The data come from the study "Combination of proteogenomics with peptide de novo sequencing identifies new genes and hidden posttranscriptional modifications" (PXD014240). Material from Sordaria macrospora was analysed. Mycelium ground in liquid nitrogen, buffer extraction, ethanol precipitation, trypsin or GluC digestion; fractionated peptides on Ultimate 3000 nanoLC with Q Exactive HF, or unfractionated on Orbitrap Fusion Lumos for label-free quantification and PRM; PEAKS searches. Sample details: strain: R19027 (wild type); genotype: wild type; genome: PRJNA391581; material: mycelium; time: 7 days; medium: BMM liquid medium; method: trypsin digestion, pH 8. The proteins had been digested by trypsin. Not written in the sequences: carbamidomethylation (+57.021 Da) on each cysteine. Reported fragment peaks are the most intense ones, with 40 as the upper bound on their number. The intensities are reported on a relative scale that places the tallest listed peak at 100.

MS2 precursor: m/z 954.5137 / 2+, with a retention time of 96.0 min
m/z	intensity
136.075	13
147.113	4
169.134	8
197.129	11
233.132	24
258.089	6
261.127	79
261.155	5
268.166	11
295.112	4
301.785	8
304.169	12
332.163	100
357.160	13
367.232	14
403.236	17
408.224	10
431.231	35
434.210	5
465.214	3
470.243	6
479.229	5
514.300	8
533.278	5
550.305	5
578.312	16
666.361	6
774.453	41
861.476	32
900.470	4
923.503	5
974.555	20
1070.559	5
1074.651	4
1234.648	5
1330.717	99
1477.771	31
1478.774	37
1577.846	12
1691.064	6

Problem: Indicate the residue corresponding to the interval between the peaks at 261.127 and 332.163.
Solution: For a gap of 71.036, the match is alanine (A), with residue mass 71.037.

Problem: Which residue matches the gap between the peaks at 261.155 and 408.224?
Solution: Gap: 147.069 | Match: phenylalanine (F) | Residue mass: 147.068

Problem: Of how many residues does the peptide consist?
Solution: Length: 17 residues.

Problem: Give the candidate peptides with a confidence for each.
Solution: M(+15.99)LAVFPCVLSPVAVFNK
Confidence: firm

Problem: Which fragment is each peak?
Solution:
147.113: y1
261.155: y2
408.224: y3
774.453: y7
861.476: y8
974.555: y9
1330.717: y12
1477.771: y13
261.127: b2
332.163: b3
431.231: b4
197.129: b2-64
268.166: b3-64
367.232: b4-64
514.300: b5-64
233.132: a2
304.169: a3
403.236: a4
258.089: int. PC
357.160: int. PCV
470.243: int. PCVL
1478.774: y13 M+1